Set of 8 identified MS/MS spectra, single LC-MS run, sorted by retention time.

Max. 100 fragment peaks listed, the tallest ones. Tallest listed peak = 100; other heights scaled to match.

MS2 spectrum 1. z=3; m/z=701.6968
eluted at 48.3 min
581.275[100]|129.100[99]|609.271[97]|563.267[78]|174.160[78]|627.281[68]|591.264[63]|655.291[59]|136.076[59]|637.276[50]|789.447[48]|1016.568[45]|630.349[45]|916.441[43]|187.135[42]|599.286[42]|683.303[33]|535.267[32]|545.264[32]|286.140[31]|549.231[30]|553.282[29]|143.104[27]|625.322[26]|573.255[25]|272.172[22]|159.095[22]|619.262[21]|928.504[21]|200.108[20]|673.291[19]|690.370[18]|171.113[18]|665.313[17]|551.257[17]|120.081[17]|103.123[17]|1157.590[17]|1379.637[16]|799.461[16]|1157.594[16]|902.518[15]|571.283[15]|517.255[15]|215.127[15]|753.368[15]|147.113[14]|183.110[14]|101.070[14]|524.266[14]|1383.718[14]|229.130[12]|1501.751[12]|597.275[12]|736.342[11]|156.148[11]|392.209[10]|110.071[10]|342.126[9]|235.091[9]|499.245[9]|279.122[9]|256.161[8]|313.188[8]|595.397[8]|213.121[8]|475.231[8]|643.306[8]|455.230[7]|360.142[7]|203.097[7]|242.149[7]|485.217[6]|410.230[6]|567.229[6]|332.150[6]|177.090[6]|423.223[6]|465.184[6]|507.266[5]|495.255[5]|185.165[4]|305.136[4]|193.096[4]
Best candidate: AQALAVAVGSGYVYQTTFEK, probability 90%
Bond coverage: 7 of 19
Peaks accounted for: [(147.113, "y1"), (423.223, "y3"), (524.266, "y4"), (625.322, "y5"), (753.368, "y6"), (916.441, "y7"), (1379.637, "y12"), (129.100, "y1-18"), (736.342, "y6-17"), (499.245, "y8-18^2"), (581.275, "y9-17^2"), (101.070, "imm. Q"), (120.081, "imm. F"), (136.076, "imm. Y")]

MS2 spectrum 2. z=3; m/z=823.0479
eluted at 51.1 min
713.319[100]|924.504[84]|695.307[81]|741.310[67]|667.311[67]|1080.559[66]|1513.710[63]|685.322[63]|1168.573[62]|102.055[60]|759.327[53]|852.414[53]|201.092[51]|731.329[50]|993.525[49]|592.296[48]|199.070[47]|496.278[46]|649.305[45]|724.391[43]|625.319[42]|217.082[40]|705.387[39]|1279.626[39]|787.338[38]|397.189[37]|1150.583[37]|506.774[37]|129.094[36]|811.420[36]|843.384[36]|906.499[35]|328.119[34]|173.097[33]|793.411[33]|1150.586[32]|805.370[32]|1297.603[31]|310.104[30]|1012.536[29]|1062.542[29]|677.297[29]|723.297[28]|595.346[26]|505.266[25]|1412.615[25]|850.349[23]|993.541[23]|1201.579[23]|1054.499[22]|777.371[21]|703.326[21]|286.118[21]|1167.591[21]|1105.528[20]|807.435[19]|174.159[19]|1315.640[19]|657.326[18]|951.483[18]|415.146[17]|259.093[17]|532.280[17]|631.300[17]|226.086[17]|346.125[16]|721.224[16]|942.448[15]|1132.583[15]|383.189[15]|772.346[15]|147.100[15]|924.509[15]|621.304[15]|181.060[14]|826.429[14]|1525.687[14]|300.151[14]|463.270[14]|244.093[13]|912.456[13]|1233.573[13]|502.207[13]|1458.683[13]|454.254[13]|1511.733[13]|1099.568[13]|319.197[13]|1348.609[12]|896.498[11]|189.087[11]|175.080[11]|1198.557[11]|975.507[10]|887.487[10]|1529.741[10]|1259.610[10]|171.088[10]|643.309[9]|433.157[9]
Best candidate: AEVSDVGNAVLDGADCVM[Oxidation]LSGETAK, probability 90%
Bond coverage: 14 of 24
Peaks accounted for: [(319.197, "y3"), (505.266, "y5"), (592.296, "y6"), (705.387, "y7"), (852.414, "y8"), (951.483, "y9"), (1054.499, "y10"), (1412.615, "y14"), (1525.687, "y15"), (1198.557, "y24^2"), (300.151, "b3"), (502.207, "b5"), (772.346, "b8"), (843.384, "b9"), (942.448, "b10"), (887.487, "y9-64"), (1105.528, "y11-64"), (1233.573, "y13-64"), (1348.609, "y14-64"), (102.055, "imm. E")]

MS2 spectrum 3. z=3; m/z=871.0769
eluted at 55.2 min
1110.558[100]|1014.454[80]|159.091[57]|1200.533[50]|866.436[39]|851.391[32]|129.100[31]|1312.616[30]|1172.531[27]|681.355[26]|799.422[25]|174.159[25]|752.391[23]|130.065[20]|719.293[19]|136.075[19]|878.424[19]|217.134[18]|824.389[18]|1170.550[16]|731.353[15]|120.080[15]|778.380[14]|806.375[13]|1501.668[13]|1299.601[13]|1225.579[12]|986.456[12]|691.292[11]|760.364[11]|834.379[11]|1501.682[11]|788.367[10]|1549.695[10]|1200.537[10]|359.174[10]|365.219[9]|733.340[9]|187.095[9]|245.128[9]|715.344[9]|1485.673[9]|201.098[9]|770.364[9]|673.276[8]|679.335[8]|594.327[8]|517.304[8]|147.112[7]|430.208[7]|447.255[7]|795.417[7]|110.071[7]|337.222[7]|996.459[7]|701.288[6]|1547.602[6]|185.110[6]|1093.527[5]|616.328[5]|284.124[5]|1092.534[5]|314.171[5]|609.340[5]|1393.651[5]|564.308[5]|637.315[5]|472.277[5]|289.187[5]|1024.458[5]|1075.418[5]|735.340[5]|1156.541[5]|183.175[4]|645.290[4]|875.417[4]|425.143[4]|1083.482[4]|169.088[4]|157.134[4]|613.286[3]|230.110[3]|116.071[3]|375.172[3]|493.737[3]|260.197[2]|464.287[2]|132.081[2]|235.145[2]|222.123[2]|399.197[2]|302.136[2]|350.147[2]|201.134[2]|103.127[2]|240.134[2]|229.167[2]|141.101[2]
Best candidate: AELIHDGDYWVSDPFNASFSAAAK, probability 99%
Bond coverage: 16 of 23
Peaks accounted for: [(147.112, "y1"), (289.187, "y3"), (447.255, "y5"), (594.327, "y6"), (681.355, "y7"), (752.391, "y8"), (866.436, "y9"), (1110.558, "y11"), (1225.579, "y12"), (1312.616, "y13"), (1024.458, "y19^2"), (314.171, "b3"), (564.308, "b5"), (679.335, "b6"), (851.391, "b8"), (1014.454, "b9"), (1200.533, "b10"), (1299.601, "b11"), (1501.668, "b13"), (1092.534, "y11-18"), (1093.527, "y11-17"), (986.456, "a9"), (1172.531, "a10"), (217.134, "internal PF-28"), (245.128, "internal PF"), (284.124, "internal VSD-18"), (302.136, "internal VSD"), (350.147, "internal YW"), (425.143, "internal HDGD"), (430.208, "internal PFNA"), (110.071, "imm. H"), (120.080, "imm. F"), (136.075, "imm. Y"), (159.091, "imm. W")]

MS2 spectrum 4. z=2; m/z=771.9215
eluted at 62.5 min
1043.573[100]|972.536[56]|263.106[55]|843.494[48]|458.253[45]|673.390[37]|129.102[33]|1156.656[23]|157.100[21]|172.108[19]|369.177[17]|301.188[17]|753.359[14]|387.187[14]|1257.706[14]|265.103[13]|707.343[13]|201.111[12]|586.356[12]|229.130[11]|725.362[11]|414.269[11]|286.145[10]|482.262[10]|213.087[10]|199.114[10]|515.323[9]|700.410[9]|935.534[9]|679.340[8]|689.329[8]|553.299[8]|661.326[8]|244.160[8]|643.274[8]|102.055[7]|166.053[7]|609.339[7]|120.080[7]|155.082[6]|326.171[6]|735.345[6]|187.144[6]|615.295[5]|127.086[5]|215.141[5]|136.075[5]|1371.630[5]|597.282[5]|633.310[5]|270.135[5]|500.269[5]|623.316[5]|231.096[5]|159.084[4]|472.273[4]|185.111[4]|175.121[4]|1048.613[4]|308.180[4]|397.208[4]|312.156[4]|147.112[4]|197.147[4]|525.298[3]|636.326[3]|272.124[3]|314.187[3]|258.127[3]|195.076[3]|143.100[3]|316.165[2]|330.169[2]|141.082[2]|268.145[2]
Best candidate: GVETLAEAVSATLGPK, probability 99%
Bond coverage: 11 of 15
Peaks accounted for: [(147.112, "y1"), (301.188, "y3"), (414.269, "y4"), (515.323, "y5"), (586.356, "y6"), (673.390, "y7"), (843.494, "y9"), (972.536, "y10"), (1043.573, "y11"), (1156.656, "y12"), (1257.706, "y13"), (387.187, "b4"), (500.269, "b5"), (369.177, "b4-18"), (482.262, "b5-18"), (553.299, "b6-18"), (129.102, "a2"), (472.273, "a5"), (127.086, "internal GP-28"), (155.082, "internal GP"), (187.144, "internal TL-28"), (213.087, "internal ET-18"), (215.141, "internal TL"), (231.096, "internal ET"), (272.124, "internal AEA"), (102.055, "imm. E")]

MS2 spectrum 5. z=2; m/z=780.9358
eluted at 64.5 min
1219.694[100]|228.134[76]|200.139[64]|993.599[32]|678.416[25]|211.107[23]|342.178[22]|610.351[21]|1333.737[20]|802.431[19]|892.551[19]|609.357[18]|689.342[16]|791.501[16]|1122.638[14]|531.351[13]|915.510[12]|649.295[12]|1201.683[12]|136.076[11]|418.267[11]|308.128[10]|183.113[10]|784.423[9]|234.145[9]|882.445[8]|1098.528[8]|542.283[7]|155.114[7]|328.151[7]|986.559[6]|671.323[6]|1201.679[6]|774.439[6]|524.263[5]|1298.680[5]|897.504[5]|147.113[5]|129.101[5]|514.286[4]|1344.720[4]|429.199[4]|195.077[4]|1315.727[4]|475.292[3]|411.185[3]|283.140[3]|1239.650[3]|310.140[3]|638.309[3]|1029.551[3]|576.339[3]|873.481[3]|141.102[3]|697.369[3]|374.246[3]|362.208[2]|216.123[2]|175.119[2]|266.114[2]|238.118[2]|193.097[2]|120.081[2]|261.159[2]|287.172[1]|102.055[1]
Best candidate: NLNPETTLFLIASK, probability 99%
Bond coverage: 11 of 13
Peaks accounted for: [(147.113, "y1"), (234.145, "y2"), (418.267, "y4"), (531.351, "y5"), (678.416, "y6"), (791.501, "y7"), (892.551, "y8"), (993.599, "y9"), (1122.638, "y10"), (1219.694, "y11"), (610.351, "y11^2"), (1333.737, "y12"), (228.134, "b2"), (342.178, "b3"), (129.101, "y1-18"), (287.172, "y3-18"), (1201.683, "y11-18"), (1315.727, "y12-18"), (211.107, "b2-17"), (200.139, "a2"), (261.159, "internal LF"), (310.140, "internal PET-18"), (328.151, "internal PET"), (362.208, "internal TLF"), (374.246, "internal LFL"), (429.199, "internal PETT"), (475.292, "internal TLFL"), (542.283, "internal PETTL"), (102.055, "imm. E"), (120.081, "imm. F")]

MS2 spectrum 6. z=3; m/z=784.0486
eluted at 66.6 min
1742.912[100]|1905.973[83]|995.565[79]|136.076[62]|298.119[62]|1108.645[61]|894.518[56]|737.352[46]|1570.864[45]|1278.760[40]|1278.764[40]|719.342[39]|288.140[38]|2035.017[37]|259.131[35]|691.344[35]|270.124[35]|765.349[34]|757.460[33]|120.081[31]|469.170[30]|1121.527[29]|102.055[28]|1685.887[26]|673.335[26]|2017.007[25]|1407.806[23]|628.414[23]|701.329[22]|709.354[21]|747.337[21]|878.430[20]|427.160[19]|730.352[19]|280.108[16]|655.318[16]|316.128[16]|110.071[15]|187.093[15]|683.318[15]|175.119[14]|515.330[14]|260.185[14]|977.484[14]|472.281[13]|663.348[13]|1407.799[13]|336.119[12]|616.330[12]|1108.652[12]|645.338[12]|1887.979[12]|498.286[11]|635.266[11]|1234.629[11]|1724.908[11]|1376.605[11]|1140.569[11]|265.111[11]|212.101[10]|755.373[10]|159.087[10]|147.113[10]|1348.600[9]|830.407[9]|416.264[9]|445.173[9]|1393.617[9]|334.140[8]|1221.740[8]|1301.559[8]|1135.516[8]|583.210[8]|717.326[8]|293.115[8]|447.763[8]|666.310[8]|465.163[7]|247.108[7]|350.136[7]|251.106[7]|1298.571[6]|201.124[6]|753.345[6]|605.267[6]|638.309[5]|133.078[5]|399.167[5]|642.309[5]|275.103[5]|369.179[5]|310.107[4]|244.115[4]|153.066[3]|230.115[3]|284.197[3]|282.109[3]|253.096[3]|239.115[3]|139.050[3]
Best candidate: EWEYGDYEGLLTHEIVQLR, probability 99%
Bond coverage: 16 of 18
Peaks accounted for: [(175.119, "y1"), (416.264, "y3"), (515.330, "y4"), (628.414, "y5"), (757.460, "y6"), (894.518, "y7"), (447.763, "y7^2"), (995.565, "y8"), (498.286, "y8^2"), (1108.645, "y9"), (1221.740, "y10"), (1278.760, "y11"), (1407.799, "y12"), (1570.864, "y13"), (1685.887, "y14"), (1742.912, "y15"), (1905.973, "y16"), (2035.017, "y17"), (316.128, "b2"), (445.173, "b3"), (1724.908, "y15-18"), (1887.979, "y16-18"), (2017.007, "y17-18"), (298.119, "b2-18"), (427.160, "b3-18"), (102.055, "a1"), (239.115, "internal TH"), (275.103, "internal EY-18"), (284.197, "internal GLL"), (293.115, "internal EY"), (336.119, "internal YGD"), (350.136, "internal EYG"), (465.163, "internal EYGD"), (110.071, "imm. H"), (136.076, "imm. Y")]

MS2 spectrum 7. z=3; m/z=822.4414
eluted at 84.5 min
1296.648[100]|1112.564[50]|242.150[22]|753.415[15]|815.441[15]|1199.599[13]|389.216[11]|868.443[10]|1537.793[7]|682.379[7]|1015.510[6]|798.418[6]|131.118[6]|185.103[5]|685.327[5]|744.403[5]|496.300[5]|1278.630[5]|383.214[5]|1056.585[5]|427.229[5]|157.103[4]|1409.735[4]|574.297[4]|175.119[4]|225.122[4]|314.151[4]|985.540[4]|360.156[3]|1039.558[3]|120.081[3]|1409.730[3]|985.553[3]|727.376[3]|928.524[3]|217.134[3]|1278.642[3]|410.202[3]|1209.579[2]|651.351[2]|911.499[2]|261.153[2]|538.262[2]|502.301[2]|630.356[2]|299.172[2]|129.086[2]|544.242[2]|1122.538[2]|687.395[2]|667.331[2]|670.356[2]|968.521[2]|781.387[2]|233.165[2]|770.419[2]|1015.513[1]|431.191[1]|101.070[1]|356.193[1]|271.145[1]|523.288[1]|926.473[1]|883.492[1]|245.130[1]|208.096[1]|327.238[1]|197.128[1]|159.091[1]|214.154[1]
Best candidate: LQFLQNAIGAIPSPFDAWLAHR, probability 99%
Bond coverage: 19 of 21
Peaks accounted for: [(175.119, "y1"), (383.214, "y3"), (496.300, "y4"), (682.379, "y5"), (753.415, "y6"), (868.443, "y7"), (1015.510, "y8"), (1112.564, "y9"), (1199.599, "y10"), (1296.648, "y11"), (1409.730, "y12"), (1537.793, "y14"), (242.150, "b2"), (389.216, "b3"), (502.301, "b4"), (630.356, "b5"), (744.403, "b6"), (815.441, "b7"), (928.524, "b8"), (985.553, "b9"), (1056.585, "b10"), (1278.642, "y11-18"), (225.122, "b2-17"), (727.376, "b6-17"), (798.418, "b7-17"), (911.499, "b8-17"), (968.521, "b9-17"), (1039.558, "b10-17"), (214.154, "a2"), (217.134, "internal PF-28"), (245.130, "internal PF"), (299.172, "internal NAI"), (356.193, "internal LQN"), (360.156, "internal PFD"), (427.229, "internal LQNA"), (431.191, "internal PFDA"), (544.242, "internal PSPFD"), (101.070, "imm. Q"), (120.081, "imm. F"), (159.091, "imm. W")]

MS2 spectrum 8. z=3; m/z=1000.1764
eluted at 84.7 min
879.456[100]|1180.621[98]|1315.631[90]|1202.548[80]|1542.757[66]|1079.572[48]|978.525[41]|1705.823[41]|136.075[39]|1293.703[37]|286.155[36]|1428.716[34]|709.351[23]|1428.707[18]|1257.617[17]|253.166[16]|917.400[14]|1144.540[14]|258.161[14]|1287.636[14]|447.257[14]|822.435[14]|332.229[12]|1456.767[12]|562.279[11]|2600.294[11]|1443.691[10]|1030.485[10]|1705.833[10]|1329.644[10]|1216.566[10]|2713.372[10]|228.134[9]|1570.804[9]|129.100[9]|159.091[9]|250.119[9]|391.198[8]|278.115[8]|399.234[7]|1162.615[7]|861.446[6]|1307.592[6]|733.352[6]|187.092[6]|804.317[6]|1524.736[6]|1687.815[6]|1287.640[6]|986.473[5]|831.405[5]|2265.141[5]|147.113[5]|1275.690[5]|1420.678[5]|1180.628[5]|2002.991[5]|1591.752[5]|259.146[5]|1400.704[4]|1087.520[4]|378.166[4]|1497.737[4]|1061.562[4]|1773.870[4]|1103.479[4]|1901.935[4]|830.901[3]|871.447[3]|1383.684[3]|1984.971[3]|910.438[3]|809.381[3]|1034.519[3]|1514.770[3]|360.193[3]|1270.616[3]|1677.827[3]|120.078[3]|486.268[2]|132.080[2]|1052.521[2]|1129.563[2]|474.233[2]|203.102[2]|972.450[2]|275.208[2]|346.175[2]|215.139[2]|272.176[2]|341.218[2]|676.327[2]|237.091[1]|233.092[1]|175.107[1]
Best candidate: VWLSFTHDTDILNYLTTVGLFDDGKK, probability 99%
Bond coverage: 23 of 25
Peaks accounted for: [(147.113, "y1"), (275.208, "y2"), (332.229, "y3"), (447.257, "y4"), (562.279, "y5"), (709.351, "y6"), (822.435, "y7"), (879.456, "y8"), (978.525, "y9"), (1079.572, "y10"), (1180.621, "y11"), (1293.703, "y12"), (1456.767, "y13"), (1570.804, "y14"), (2265.141, "y20"), (2600.294, "y23"), (2713.372, "y24"), (286.155, "b2"), (486.268, "b4"), (871.447, "b7"), (986.473, "b8"), (1087.520, "b9"), (1202.548, "b10"), (1315.631, "b11"), (1428.716, "b12"), (1542.757, "b13"), (1705.823, "b14"), (346.175, "y6-18^2"), (861.446, "y8-18"), (1061.562, "y10-18"), (1162.615, "y11-18"), (1275.690, "y12-18"), (1524.736, "b13-18"), (1687.815, "b14-18"), (1901.935, "b16-18"), (2002.991, "b17-18"), (258.161, "a2"), (1287.636, "a11"), (1514.770, "a13"), (1677.827, "a14"), (175.107, "internal TT-28"), (203.102, "internal TT"), (215.139, "internal LT"), (228.134, "internal LN"), (250.119, "internal NY-28"), (278.115, "internal NY"), (341.218, "internal ILN"), (391.198, "internal LNY"), (136.075, "imm. Y"), (159.091, "imm. W")]

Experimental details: Protein digestion was performed with trypsin.